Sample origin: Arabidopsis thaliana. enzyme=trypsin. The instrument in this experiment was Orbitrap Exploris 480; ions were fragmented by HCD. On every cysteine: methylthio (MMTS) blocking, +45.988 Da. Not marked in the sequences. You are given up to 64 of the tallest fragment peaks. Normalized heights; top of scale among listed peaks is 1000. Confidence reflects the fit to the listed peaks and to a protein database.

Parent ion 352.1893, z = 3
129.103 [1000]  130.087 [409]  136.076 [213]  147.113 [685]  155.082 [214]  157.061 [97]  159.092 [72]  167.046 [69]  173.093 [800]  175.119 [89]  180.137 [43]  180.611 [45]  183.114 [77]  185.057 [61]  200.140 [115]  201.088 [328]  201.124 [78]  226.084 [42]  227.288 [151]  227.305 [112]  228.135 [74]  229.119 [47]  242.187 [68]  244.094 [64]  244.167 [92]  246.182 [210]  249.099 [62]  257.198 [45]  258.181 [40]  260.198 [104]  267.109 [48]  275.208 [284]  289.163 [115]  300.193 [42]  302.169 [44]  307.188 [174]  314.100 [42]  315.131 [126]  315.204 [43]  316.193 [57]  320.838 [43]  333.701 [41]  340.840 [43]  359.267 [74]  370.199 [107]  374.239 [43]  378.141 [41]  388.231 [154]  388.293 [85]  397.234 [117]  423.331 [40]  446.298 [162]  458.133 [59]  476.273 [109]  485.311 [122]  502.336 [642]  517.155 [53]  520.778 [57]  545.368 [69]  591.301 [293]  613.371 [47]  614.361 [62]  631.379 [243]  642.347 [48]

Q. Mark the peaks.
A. 147.113 = y1 +K, 246.182 = y2 +V, 359.267 = y3 +L, 180.137 = y3(2+), 446.298 = y4 +S, 545.368 = y5 +V, 244.094 = b2 +NE, 129.103 = y1-H2O, 130.087 = y1-NH3, 397.234 = y7-H2O(2+), 226.084 = b2-H2O, 300.193 = int VSL

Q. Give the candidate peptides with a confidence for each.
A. NEEHVSLVK (prob. 99%)

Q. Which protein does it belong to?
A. 14-3-3-like protein G-BOX factor 14 kappa (GRF8, P48348), residues 81 to 89.

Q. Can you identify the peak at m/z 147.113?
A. At m/z 147.113: y1, corresponding to the last residue (K), charge 1+.

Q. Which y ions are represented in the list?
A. y1, y2, y3, y4 and y5.